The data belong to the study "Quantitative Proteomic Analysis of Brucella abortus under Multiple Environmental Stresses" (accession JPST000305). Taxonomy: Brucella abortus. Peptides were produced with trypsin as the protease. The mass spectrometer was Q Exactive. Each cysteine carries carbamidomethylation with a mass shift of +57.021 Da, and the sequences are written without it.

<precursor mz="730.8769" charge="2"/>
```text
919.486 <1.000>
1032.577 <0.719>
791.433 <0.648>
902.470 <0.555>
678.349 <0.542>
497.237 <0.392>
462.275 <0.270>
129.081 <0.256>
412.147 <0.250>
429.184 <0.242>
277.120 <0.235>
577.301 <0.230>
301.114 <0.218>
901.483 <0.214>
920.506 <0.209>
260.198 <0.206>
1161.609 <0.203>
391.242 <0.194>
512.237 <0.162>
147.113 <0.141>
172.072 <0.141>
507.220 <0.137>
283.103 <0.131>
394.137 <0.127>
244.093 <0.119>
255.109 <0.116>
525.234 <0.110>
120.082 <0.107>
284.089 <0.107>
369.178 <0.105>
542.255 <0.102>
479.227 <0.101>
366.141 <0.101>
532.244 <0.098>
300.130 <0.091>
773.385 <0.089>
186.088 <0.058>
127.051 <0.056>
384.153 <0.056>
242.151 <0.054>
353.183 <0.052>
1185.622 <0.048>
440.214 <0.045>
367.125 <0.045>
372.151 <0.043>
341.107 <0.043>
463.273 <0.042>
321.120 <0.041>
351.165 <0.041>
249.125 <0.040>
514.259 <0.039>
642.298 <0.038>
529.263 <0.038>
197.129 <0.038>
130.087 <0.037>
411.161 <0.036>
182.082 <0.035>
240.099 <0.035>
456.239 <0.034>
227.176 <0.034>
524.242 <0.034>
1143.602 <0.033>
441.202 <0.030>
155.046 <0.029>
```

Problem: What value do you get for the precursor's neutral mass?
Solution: Neutral mass: 1459.739 Da; formula: (m/z − 1.00728) × 2.

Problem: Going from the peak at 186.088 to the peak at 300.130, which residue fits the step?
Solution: Measured gap 114.042 versus residue mass 114.043: a match to asparagine (N).

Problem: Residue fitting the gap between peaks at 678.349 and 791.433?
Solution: The match is leucine or isoleucine (L/I): gap 113.084, residue mass 113.084.

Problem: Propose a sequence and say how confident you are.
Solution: GAGNEIQLTDAMLK [99%]

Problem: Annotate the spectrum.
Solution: 147.113 y1 | 260.198 y2 | 391.242 y3 | 462.275 y4 | 577.301 y5 | 678.349 y6 | 791.433 y7 | 919.486 y8 | 1032.577 y9 | 1161.609 y10 | 186.088 b3 | 300.130 b4 | 542.255 b6 | 130.087 y1-NH3 | 901.483 y8-H2O | 902.470 y8-NH3 | 1143.602 y10-H2O | 283.103 b4-NH3 | 411.161 b5-H2O | 412.147 b5-NH3 | 524.242 b6-H2O | 525.234 b6-NH3 | 514.259 a6 | 172.072 internal GN | 242.151 internal IQ | 244.093 internal NE | 301.114 internal GNE | 372.151 internal AGNE

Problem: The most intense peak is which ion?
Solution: The peak at m/z 919.486 is the ion y8, which here means the last 8 residues (QLTDAMLK), charge 1+.

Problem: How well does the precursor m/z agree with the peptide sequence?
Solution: By calculation the m/z is 730.8743, which means an error of +3.5 ppm.

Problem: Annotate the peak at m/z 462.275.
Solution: m/z 462.275 = y4; the last 4 residues (AMLK), charge 1+.

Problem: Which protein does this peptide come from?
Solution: UTP--glucose-1-phosphate uridylyltransferase (galU, Q57A12), residues 227 to 240.